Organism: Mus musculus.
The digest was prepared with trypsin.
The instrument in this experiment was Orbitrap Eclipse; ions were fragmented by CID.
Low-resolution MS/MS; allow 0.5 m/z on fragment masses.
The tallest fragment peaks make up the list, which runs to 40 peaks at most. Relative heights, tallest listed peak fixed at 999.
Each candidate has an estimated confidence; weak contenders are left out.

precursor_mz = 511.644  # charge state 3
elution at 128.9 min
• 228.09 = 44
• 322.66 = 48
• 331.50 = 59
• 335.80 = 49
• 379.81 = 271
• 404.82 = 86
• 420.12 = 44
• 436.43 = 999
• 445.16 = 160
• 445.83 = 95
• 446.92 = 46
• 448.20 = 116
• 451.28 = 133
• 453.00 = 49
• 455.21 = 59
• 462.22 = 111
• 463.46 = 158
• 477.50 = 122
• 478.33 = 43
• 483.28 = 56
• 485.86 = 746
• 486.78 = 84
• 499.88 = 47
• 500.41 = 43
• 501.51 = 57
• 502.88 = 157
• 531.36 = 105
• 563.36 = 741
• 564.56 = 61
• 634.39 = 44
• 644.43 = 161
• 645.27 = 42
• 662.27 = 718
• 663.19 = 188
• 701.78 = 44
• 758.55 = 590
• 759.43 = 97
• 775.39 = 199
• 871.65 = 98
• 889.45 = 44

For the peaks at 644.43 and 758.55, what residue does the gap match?
A gap of 114.12 fits asparagine (N), residue mass 114.04.

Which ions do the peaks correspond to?
| m/z | ion |
|---|---|
| 436.43 | b5^2+ |
| 485.86 | b6^2+ |
| 563.36 | y4 |
| 662.27 | y5 |
| 758.55 | b4 |
| 775.39 | y6 |
| 663.19 | y5 M+1 |
| 644.43 | b3 |
| 445.16 | y7^2+ |
| 448.20 | y3 |
| 531.36 | b2 |
| 871.65 | b5 |
| 759.43 | b4 M+1 |
| 331.50 | y5^2+ |
| 889.45 | y7 |

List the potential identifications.
(+304.21)-LLLNLVDC(+57.02)IR
Probability correct: 0.99

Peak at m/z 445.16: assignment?
m/z 445.16 represents y7^2+, namely the last 7 residues (NLVDCIR), charge 2+.

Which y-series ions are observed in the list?
y3, y4, y5, y6 and y7.